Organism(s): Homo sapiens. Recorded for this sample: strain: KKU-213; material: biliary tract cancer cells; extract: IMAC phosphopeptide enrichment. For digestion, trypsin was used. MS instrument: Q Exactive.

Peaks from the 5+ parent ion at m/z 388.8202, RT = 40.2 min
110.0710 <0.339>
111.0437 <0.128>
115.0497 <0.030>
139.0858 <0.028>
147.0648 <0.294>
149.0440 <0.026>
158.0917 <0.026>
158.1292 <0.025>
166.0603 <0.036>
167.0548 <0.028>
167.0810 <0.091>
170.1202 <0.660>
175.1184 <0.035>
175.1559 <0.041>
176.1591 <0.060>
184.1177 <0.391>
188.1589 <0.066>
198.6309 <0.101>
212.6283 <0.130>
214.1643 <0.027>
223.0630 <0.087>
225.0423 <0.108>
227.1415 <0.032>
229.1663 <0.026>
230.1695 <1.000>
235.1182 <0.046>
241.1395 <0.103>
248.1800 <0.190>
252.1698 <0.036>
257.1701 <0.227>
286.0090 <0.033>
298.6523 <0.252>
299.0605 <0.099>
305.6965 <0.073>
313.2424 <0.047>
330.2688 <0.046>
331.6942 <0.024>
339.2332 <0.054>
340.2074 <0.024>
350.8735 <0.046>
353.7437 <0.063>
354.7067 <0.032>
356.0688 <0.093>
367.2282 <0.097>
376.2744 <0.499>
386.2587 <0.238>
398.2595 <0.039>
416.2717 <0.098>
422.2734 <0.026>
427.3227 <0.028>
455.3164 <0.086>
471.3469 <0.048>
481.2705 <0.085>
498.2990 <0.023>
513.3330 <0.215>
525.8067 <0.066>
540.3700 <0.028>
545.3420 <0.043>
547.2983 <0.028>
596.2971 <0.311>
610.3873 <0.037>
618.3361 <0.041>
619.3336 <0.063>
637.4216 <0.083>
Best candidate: (tmt)-HGGDPK(tmt)LS(ph)PHK(tmt) (confident, 99%)
Molecular formula: C75[13C]12H142N20[15N]3O24P; Monoisotopic mass: 1939.0649 Da; Precursor mass error: -0.2 ppm; Cleavages seen: 8 of 10; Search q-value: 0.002; Protein: Immortalization up-regulated protein (IMUP, Q9GZP8); Protein positions: 22-32; Cleavage: one end was not made by the enzyme
Peak identities: 230.17 [tag ion]; 376.27 [y1]; 184.12 [b1 2+]; 110.07 [immonium H]; 596.30 [b4]; 298.65 [b4 2+]; 257.17 [y2 2+]; 513.33 [y2]; 212.63 [b2 2+]; 241.14 [b3 2+]; 367.23 [b1]; 481.27 [b3]; 305.70 [y3 2+]; 525.81 [b6 2+]; 339.23 [a1]; 350.87 [b6 3+]; 610.39 [y3]; 340.21 [y4-H3PO4 2+]